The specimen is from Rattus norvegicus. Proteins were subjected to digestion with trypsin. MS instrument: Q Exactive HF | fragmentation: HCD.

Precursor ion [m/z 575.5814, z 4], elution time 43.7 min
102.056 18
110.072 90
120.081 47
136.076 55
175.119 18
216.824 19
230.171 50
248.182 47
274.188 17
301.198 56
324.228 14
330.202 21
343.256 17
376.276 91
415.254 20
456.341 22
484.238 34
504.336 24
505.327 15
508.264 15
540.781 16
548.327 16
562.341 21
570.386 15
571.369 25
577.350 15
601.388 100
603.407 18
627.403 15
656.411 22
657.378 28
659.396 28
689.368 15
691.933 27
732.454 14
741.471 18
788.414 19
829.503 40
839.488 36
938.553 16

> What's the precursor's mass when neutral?
M = (m/z − 1.00728) × 4 = 2298.296 Da.

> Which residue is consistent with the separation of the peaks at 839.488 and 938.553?
The separation is 99.065, consistent with valine (V) at residue mass 99.068.

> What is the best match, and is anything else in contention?
[TMT6plex]-LLNGPDVETGTSTAIPQK[TMT6plex], 99%

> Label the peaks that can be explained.
ion	m/z
imm. E	102.056
cleaved tag	230.171
y3^2	301.198
b1	343.256
y1	376.276
b2	456.341
y2	504.336
b3	570.386
y3	601.388
b4	627.403
b6	839.488
b7	938.553

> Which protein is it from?
Putative divalent cation/proton antiporter TMEM165 (Tmem165, Q4V899), residues 209 to 226.

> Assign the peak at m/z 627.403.
That's b4 at m/z 627.403, in other words the first 4 residues (LLNG), charge 1+.